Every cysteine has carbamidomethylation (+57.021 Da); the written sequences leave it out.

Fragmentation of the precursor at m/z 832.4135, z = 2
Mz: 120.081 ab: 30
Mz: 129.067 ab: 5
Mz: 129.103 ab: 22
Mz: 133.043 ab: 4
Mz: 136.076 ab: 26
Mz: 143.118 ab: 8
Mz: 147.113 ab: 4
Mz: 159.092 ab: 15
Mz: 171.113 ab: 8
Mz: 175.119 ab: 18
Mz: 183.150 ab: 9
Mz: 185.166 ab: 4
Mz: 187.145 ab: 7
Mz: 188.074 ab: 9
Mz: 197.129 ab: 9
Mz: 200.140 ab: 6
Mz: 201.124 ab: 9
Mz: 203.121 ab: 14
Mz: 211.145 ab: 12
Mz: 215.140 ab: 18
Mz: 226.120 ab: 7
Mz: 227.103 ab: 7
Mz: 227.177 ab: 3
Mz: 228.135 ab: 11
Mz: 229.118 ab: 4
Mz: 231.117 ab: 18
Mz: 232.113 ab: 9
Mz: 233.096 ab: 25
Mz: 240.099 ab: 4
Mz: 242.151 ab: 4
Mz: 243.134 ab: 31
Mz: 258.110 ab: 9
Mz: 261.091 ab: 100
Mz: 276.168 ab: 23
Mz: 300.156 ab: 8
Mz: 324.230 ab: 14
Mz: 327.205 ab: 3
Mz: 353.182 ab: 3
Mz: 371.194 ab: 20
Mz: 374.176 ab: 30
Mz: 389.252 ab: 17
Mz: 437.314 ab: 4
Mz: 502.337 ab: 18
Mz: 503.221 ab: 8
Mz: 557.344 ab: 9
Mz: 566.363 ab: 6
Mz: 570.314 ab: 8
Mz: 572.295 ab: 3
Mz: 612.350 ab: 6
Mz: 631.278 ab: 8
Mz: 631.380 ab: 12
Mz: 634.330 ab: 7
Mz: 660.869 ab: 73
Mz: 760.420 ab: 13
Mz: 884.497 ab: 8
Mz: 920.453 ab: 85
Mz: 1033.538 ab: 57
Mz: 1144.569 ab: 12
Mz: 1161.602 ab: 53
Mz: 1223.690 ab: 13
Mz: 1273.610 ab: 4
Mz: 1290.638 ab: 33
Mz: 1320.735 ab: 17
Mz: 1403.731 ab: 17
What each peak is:
175.119  y1 +R
276.168  y2 +T
389.252  y3 +L
502.337  y4 +L
631.380  y5 +E
760.420  y6 +E
920.453  y7 +C
1033.538  y8 +I
1161.602  y9 +Q
1290.638  y10 +E
1403.731  y11 +L
261.091  b2 +ME
374.176  b3 +L
503.221  b4 +E
631.278  b5 +Q
1144.569  y9-NH3
572.295  y9-H2O^2
1273.610  y10-NH3
233.096  a2
187.145  LT-CO internal
197.129  LT-H2O internal
215.140  LT internal
227.177  LL internal
240.099  EQ-H2O internal
242.151  QI internal
243.134  EL internal
258.110  EQ internal
353.182  LEQ-H2O internal
371.194  LEQ internal
133.043  Imm-C(cam)
Best hit: MELEQICEELLTR, probability 99%
Mods: only the fixed ones
Formula: C69H118N18O25S2
Calculated monoisotopic mass: 1662.7957 Da
Precursor error: +10.1 ppm
Share of listed intensity explained: 61%
Bond coverage: 11 of 12
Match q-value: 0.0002
Neutral mass: 1662.812 Da
Order not fixed by the main ion series: M1-E2

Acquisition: Sampled organism(s): Nematostella vectensis. Recorded for this sample: material: whole polyps (3 females pooled); strain: North Carolina population; treatment: control (20 °C, normal conditions). The digesting enzyme was trypsin. Fragmentation was carried out by HCD, with Q Exactive as the instrument.